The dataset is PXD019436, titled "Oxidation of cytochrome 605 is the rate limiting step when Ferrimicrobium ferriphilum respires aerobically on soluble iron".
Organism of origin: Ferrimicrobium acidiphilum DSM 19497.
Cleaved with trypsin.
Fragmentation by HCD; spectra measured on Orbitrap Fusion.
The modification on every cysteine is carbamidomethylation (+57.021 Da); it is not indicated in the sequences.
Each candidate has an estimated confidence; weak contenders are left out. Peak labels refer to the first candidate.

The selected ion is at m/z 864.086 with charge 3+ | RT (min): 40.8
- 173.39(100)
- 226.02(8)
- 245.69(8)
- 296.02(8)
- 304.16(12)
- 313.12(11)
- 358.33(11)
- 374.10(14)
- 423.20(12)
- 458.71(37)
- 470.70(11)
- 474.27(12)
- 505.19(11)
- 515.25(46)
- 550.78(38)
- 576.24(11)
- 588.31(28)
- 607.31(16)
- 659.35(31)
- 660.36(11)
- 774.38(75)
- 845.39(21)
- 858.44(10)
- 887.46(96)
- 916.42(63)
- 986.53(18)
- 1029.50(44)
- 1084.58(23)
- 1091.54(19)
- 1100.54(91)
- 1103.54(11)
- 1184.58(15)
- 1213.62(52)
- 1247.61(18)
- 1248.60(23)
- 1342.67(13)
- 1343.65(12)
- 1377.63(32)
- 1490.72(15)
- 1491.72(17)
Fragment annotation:
mz,ion
304.16,y2
474.27,y4
588.31,y5
659.35,y6
774.38,y7
887.46,y8
986.53,y9
1248.60,y11
1377.63,y12
1490.72,y13
845.39,b8
423.20,b8++
916.42,b9
458.71,b9++
1029.50,b10
515.25,b10++
1100.54,b11
550.78,b11++
1213.62,b12
607.31,b12++
1342.67,b13
505.19,internal-IEM[Oxidation]D
1491.72,y13 isotope
Interpretation: HFTSSGLDALAIEM[Oxidation]DVLDANAVER - almost certain, 99%
Mods: oxidation on M14; Molecular formula: C110H176N30O40S; Explained intensity: 73%; Cleavages seen: 13 of 23; Protein's organism: Ferrimicrobium acidiphilum; Precursor neutral mass: 2589.236 Da